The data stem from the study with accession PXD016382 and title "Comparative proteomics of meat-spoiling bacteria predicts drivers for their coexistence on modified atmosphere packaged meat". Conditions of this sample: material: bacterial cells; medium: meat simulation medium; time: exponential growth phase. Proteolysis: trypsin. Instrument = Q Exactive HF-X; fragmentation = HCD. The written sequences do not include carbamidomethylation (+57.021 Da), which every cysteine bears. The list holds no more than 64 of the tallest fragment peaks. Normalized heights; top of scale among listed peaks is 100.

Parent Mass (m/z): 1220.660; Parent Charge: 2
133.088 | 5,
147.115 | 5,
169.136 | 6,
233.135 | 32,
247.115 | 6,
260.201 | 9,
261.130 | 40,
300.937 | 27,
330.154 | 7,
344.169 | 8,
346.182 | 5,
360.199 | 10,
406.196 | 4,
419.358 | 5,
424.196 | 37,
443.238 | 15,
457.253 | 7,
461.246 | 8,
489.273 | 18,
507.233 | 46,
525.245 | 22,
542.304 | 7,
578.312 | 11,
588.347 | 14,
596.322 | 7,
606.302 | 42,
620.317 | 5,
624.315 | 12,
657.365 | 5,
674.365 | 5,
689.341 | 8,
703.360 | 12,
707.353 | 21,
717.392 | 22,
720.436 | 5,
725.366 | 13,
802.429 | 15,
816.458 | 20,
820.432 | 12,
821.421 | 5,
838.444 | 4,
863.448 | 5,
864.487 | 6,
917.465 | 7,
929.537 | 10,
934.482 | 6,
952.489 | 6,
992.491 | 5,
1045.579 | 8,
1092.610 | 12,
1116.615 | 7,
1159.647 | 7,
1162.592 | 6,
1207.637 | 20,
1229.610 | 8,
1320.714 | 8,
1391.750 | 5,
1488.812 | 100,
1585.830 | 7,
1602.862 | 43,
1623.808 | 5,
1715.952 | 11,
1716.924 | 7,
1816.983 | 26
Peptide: M(+15.99)IYTVTLNPAIDYIVEVNDLK
Confidence in the match: secure
PTMs: oxidation on M1; Elemental formula: C111H178N24O35S; Calculated mass: 2439.2607 Da; Intensity explained: 73%; Observed mass: 2439.305 Da
Explained peaks: y1 = 147.12; a2 = 233.14; y2 = 260.20; b2 = 261.13; b3-64 = 360.20; b3 = 424.20; b4-64 = 461.25; y4 = 489.27; b4-18 = 507.23; b4 = 525.25; y5 = 588.35; a5 = 596.32; b5-18 = 606.30; b5 = 624.32; b6-18 = 707.35; y6 = 717.39; b6 = 725.37; y7 = 816.46; b7-18 = 820.43; b7 = 838.44; y8 = 929.54; b8-18 = 934.48; b8 = 952.49; y9 = 1092.61; y10 = 1207.64; y11 = 1320.71; y12 = 1391.75; y13 = 1488.81; y14-17 = 1585.83; y14 = 1602.86; y15 = 1715.95; y16 = 1816.98